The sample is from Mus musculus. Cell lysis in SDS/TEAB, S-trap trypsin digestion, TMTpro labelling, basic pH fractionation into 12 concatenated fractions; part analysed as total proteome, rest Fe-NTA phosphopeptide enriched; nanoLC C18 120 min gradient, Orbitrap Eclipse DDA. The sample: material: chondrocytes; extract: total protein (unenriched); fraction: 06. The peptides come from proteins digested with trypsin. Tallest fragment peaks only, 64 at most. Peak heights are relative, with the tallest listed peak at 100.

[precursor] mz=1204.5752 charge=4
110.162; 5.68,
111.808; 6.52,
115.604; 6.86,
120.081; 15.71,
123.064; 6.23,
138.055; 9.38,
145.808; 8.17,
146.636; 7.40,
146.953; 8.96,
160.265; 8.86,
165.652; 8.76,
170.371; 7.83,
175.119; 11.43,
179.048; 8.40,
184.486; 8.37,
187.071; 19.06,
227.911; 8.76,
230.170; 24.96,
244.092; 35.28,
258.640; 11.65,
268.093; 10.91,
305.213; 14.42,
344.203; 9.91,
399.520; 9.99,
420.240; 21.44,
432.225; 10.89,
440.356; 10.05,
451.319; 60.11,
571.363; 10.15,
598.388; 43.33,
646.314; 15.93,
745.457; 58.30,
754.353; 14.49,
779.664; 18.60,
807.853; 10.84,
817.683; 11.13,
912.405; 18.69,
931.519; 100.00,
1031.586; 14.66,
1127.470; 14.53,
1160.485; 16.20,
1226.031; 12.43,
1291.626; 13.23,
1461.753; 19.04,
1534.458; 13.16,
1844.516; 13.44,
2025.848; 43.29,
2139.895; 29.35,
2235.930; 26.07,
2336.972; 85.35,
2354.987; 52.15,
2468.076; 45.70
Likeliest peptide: (+304.21)-DYGPRPDADSESDNSDNNTIFVQGLGEGVSTDQVGEFFK(+304.21) [90%]
Modifications: a TMTpro tag on the N-terminus and a TMTpro tag on K39
Elemental formula: C195[13C]14H314N50[15N]4O76
Monoisotopic mass: 4814.2717 Da
Share of listed intensity explained: 71%
Bonds covered: 14 of 38
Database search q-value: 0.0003
Observed mass: 4814.272 Da
Explained peaks: imm. F (120.08), int DA (187.07), int DQ (244.09), whole tag (305.21), b(1) (420.24), int FVQG (432.23), y(1) (451.32), y(2) (598.39), b(9)²⁺ (646.31), y(3) (745.46), b(11)²⁺ (754.35), b(14)²⁺ (912.41), y(5) (931.52), b(18)²⁺ (1127.47), b(20)-NH3²⁺ (1226.03), b(9) (1291.63), y(10) (1461.75), b(16) (2025.85), b(17) (2139.90), b(18)-H2O (2235.93), b(19)-H2O (2336.97), b(19) (2354.99), b(20) (2468.08)